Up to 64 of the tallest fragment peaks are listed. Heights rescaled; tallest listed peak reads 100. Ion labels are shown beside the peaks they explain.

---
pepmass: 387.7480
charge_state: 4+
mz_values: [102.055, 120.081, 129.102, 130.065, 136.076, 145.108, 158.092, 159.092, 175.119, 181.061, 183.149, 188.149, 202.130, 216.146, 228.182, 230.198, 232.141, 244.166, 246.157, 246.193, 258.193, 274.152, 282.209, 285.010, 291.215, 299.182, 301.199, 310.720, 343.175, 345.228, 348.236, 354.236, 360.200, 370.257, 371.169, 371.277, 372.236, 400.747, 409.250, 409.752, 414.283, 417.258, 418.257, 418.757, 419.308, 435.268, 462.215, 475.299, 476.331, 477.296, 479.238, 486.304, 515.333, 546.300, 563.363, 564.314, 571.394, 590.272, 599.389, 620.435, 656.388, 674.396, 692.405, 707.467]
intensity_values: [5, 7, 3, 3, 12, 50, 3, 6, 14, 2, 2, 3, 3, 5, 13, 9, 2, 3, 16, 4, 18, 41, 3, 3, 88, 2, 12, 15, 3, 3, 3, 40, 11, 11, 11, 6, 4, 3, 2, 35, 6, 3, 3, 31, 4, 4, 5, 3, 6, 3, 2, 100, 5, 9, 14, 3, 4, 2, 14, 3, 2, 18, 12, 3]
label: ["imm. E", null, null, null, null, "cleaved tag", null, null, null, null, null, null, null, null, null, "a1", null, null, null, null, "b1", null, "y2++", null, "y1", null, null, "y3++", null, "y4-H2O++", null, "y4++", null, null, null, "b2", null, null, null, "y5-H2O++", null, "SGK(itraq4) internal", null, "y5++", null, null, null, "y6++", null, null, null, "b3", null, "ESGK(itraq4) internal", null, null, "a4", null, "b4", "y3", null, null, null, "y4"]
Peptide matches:
* (itraq4)-ILDLIESGK(itraq4)K(itraq4) (confident, 99%)
Precursor error: -2.0 ppm
Matched intensity: 60%
Taxon: Mus musculus
Precursor neutral mass: 1546.963 Da
Stretches of unproven order: none

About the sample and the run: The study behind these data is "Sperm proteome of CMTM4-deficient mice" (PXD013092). The sample is from Mus musculus. Protein digestion was performed with trypsin. The mass spectrometer used for acquisition was Q Exactive.